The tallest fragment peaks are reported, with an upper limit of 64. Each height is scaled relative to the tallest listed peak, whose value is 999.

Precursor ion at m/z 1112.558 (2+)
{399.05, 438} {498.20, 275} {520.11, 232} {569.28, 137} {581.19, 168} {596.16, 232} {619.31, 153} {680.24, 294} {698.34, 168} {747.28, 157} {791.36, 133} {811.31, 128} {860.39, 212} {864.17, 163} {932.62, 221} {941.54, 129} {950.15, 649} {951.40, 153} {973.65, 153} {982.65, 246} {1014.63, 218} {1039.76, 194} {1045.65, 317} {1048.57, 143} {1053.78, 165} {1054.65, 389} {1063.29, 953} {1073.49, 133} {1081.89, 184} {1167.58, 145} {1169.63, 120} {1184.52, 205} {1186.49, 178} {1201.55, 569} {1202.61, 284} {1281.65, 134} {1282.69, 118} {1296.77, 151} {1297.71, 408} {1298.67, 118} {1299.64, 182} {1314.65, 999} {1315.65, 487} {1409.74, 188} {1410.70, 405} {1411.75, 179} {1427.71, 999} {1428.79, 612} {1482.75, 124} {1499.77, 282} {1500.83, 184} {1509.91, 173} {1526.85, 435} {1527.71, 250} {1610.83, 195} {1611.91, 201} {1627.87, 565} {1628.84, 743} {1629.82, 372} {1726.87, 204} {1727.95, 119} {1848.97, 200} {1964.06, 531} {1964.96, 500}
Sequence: no confident match
Observed mass: 2223.101 Da

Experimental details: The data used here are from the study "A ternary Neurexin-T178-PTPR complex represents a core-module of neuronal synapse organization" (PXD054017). Organisms in this study: Mus musculus and Rattus norvegicus. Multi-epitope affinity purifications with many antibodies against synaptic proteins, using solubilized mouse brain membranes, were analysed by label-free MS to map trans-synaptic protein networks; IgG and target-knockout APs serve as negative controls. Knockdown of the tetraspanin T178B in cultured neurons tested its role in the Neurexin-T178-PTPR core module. Sample details: material: brain membrane fraction; treatment: affinity purification with anti-GBRA1; method: Orbitrap Elite, CID top10. Enzyme used for proteolysis: trypsin. Expect fragment mass errors of up to 0.5 m/z.